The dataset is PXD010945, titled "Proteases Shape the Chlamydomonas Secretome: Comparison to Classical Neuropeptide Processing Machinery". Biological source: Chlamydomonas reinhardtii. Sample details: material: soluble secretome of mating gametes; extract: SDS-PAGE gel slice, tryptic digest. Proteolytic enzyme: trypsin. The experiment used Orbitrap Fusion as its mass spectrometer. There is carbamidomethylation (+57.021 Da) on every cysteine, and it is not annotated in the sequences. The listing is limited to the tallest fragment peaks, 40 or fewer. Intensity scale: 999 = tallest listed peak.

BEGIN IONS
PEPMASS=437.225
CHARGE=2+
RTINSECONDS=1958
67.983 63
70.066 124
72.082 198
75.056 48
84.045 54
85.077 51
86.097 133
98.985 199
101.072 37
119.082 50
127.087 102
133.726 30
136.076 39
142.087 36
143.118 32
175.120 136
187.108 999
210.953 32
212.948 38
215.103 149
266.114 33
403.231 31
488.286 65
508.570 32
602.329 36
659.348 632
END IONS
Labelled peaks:
175.120 → y1
488.286 → y4
602.329 → y5
659.348 → y6
215.103 → b2
187.108 → a2
72.082 → imm V
84.045 → imm E-H2O
86.097 → imm L/I
Candidate sequences: {"DVGNAIER": "probable, 95%"}
Modified residues: none
Chemical formula: C35H60N12O14
Explained intensity: 71%
Cleavages seen: 4 of 7
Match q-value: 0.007
Taxon: Chlamydomonas reinhardtii
Stretches of unproven order: D1-V2, A5-E7